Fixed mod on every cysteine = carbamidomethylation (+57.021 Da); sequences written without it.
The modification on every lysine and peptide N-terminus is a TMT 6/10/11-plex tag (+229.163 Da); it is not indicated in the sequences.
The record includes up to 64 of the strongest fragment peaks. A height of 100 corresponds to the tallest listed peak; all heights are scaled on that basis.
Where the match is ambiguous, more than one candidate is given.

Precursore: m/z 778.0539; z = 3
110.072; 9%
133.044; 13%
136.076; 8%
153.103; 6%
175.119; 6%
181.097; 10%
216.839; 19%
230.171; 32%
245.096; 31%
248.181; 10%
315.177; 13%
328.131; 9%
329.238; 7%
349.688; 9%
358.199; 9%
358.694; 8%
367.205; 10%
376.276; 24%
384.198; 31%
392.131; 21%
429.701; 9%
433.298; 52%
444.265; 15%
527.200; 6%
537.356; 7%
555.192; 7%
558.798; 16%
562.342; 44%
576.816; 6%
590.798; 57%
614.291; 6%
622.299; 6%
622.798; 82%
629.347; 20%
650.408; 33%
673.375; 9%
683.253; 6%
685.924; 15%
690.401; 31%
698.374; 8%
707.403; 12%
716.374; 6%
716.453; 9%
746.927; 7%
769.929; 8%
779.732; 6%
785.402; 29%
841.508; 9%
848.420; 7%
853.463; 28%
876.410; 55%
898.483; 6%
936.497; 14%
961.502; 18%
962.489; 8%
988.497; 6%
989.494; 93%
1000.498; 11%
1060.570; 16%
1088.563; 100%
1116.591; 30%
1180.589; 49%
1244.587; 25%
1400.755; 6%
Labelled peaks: {"immonium C(cam)": 133.044, "immonium Y": 136.076, "whole tag": 230.171, "internal-PM[+15.9949]": 245.096, "b1": 329.238, "y1": 376.276, "internal-PM[+15.9949]M[+15.9949]": 392.131, "y2": 433.298, "b2": 444.265, "internal-PM[+15.9949]M[+15.9949]Y": 555.192, "y3": 562.342, "y8-CH4SO++": 590.798, "y8++": 622.798, "b4": 629.347, "y4-NH3": 673.375, "internal-PM[+15.9949]M[+15.9949]YQ": 683.253, "y4": 690.401, "b5-H2O": 698.374, "b5": 716.374, "a6": 848.420, "y5": 853.463, "b6": 876.410, "y6-CH4SO": 936.497, "a7": 961.502, "b7": 989.494, "y6": 1000.498, "a8": 1060.570, "b8": 1088.563, "y8-CH4SO": 1180.589, "y8": 1244.587}
Top candidate: VDGQSCLVPM[+15.9949]M[+15.9949]YQEGK (prob. 99%)
Modifications: oxidation on M10 and oxidation on M11 | Chemical formula: C93[13C]8H164N22[15N]2O32S3 | Calculated monoisotopic mass: 2331.1315 Da | Precursor error: +3.6 ppm | Cleavages seen: 13 of 15 | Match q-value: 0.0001 | Order taken from the database: G3-Q4, P9-M10

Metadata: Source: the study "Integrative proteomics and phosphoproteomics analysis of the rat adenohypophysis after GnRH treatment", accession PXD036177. The sample originates from Rattus norvegicus. Sample conditions: material: adenohypophysis; multiplexed conditions: negative control and GnRH (gonadorelin) treated. Cleaved with trypsin. Fragment spectra were generated by HCD and measured on Q Exactive HF.